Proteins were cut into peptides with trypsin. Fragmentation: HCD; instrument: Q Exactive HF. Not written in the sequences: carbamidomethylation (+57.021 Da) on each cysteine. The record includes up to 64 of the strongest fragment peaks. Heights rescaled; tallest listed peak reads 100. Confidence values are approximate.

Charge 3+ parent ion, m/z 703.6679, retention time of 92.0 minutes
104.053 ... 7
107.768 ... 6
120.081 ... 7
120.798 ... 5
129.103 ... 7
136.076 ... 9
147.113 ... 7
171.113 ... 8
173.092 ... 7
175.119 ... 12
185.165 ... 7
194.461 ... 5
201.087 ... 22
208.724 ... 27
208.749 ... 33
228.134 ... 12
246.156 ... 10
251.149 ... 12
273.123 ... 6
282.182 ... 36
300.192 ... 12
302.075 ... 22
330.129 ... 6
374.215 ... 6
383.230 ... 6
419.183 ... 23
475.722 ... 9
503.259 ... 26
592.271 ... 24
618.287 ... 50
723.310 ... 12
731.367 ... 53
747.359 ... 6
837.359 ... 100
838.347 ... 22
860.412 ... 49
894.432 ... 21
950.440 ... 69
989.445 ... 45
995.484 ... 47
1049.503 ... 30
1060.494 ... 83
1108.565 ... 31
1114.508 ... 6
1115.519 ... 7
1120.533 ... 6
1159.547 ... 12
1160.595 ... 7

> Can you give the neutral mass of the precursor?
M = (m/z − 1.00728) × 3 = 2107.982 Da.

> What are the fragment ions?
y1 175.119, y2 246.156, y3 374.215, y4 503.259, y5 618.287, y6 731.367, y7 860.412, y8 989.445, y9 1060.494, y10 1159.547, b2 251.149, b5 592.271, b6 723.310, b7 837.359, b7++ 419.183, b8 950.440, b8++ 475.722, b9 1049.503, b10 1120.533, internal VA 171.113, internal AE-CO 173.092, internal AE 201.087, internal NL 228.134, internal AEE 330.129, immonium M 104.053

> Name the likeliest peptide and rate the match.
1. HLPEDMNLVAEEIDEQAR | very high

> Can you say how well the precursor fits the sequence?
Taking 703.6688 as the calculated m/z, the error equals -1.2 ppm.

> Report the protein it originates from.
Fructosamine deglycase (BSQ49_12370, A0A3Q8CB36, Liquorilactobacillus hordei), residues 170 to 187.

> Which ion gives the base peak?
It is b7 at m/z 837.359: the first 7 residues (HLPEDMN), charge 1+.